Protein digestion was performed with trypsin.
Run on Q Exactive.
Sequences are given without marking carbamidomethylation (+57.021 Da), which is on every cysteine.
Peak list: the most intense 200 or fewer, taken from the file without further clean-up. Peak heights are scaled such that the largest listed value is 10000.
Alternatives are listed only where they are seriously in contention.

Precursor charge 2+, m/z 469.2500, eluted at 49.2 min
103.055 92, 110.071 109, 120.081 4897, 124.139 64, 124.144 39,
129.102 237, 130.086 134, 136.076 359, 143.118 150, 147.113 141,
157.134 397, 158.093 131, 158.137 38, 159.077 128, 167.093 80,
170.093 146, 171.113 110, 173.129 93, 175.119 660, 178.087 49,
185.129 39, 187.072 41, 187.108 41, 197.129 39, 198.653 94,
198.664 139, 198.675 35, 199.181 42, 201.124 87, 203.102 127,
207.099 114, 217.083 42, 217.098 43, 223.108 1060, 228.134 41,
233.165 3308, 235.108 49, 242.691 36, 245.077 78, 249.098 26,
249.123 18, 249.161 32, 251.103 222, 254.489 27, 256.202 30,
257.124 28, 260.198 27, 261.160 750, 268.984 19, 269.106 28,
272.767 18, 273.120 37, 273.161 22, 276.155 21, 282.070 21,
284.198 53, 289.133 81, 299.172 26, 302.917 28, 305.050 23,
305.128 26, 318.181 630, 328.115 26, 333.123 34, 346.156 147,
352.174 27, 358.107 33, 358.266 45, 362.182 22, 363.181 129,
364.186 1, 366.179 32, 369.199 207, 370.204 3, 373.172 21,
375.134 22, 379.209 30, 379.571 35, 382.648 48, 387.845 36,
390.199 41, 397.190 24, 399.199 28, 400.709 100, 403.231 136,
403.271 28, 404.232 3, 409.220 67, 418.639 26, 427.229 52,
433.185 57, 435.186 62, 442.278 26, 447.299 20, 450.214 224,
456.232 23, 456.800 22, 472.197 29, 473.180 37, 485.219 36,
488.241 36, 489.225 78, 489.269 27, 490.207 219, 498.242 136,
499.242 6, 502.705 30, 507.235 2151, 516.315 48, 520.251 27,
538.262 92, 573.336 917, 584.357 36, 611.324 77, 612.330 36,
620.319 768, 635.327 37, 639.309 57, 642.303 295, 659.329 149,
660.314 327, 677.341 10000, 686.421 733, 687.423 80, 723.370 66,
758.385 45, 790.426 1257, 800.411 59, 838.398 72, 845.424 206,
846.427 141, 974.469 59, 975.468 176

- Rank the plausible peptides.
    FLGLGSGMR | 99%

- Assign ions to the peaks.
  677.341 = y7; 120.081 = immonium F; 233.165 = a2; 507.235 = y5; 790.426 = y8; 620.319 = y6; 261.160 = b2; 175.119 = y1; 318.181 = b3; 660.314 = y7-NH3; 450.214 = y4; 490.207 = y5-NH3; 143.118 = int(LG-CO); 659.329 = y7-H2O; 346.156 = y3-NH3; 158.093 = y1-NH3; 363.181 = y3; 171.113 = int(LG); 289.133 = y2-NH3; 489.225 = y5-H2O; 433.185 = y4-NH3; 284.198 = int(LGL); 217.098 = y4-NH3 2+; 228.134 = int(GLG); 333.123 = int(GSGM)
Probable co-eluting peptide: SYLGIIDR/2 at m/z 468.76, with 251.103 = b2; 364.186 = b3; 403.231 = y3; 516.315 = y4; 573.336 = y5; 686.421 = y6